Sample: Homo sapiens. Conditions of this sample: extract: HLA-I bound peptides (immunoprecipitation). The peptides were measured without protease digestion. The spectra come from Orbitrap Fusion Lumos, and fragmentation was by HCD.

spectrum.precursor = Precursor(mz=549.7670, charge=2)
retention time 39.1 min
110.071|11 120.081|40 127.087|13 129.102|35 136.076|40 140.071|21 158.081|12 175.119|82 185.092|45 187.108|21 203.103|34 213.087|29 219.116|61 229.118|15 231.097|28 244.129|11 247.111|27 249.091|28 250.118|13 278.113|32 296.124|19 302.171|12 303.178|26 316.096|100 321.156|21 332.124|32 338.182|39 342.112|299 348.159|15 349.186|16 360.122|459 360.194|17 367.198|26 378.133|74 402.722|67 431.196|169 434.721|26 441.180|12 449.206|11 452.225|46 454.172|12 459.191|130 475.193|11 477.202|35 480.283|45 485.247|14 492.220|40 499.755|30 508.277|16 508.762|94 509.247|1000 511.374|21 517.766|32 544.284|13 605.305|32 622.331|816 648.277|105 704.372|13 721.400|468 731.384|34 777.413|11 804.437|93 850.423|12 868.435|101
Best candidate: ETM[+15.9949]VIGNYR - 0.99
Modified residues: oxidation on M3 | Formula: C46H75N13O16S | Calculated mass: 1097.5175 Da | Mass error: +1.7 ppm | Bond coverage: 8 of 8 | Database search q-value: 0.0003
Peaks accounted for: y4 at 509.247, y5 at 622.331, y6 at 721.400, b3-H2O at 360.122, b4-H2O at 459.191, y7 at 868.435, y7-CH4SO at 804.437, y1 at 175.119, b3 at 378.133, y7-CH4SO 2+ at 402.722, internal M[+15.9949]V-CO at 219.116, y3 at 452.225, immonium Y at 136.076, y4-NH3 at 492.220, y2 at 338.182, b4 at 477.202, a2 at 203.103, internal NY at 278.113, precursor-CH4SO 2+ at 517.766, y5-NH3 at 605.305, b2-H2O at 213.087, internal TM[+15.9949] at 249.091, b2 at 231.097, internal M[+15.9949]V at 247.111, y7 2+ at 434.721, y2-NH3 at 321.156, internal M[+15.9949]VI at 360.194, internal TM[+15.9949]V at 348.159, y8 2+ at 485.247, internal NY-CO at 250.118, y6-NH3 at 704.372, a4 at 449.206